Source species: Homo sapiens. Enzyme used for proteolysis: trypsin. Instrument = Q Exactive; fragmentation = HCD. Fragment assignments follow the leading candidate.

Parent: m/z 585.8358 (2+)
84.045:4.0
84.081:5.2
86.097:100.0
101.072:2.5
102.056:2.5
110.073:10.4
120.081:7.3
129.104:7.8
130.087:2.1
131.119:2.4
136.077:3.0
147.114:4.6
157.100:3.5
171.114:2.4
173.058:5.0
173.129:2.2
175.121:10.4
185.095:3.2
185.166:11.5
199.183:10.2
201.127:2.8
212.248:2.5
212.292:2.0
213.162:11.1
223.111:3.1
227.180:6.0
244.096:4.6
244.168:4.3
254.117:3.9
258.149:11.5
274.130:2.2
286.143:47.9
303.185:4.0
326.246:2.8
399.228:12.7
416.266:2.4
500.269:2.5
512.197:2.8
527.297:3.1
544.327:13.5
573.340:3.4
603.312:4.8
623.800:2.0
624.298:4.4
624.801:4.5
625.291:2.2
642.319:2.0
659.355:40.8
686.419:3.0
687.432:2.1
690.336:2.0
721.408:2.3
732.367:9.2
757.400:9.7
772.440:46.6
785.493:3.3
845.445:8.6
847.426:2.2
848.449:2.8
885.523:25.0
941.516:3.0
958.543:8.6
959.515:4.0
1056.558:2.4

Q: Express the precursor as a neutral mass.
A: (m/z − 1.00728) × 2 = 1169.657 Da.

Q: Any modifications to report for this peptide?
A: None.

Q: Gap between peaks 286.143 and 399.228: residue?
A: The step is 113.085; leucine or isoleucine (L/I) has residue mass 113.084 and matches it.

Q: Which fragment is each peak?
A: 175.121 y1 +R, 303.185 y2 +Q, 416.266 y3 +I, 544.327 y4 +Q, 659.355 y5 +D, 772.440 y6 +I, 885.523 y7 +L, 173.058 b2 +DG, 286.143 b3 +L, 399.228 b4 +L, 527.297 y4-NH3, 258.149 a3, 171.114 int(GL), 199.183 int(LL-CO), 227.180 int(LL), 244.096 int(DQ), 84.045 imm. Q-NH3, 86.097 imm. L/I, 101.072 imm. Q

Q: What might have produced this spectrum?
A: DGLLIDQIQR
Confidence: confident, 99%
Next best: none found

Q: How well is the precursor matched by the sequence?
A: The error is +14.2 ppm relative to the theoretical m/z of 585.8275.

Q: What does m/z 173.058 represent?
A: mz=173.058; ion=b2; description=the first 2 residues (DG), charge 1+

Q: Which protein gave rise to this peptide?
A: Small ribosomal subunit protein mS22 (MRPS22, P82650), residues 282 to 291.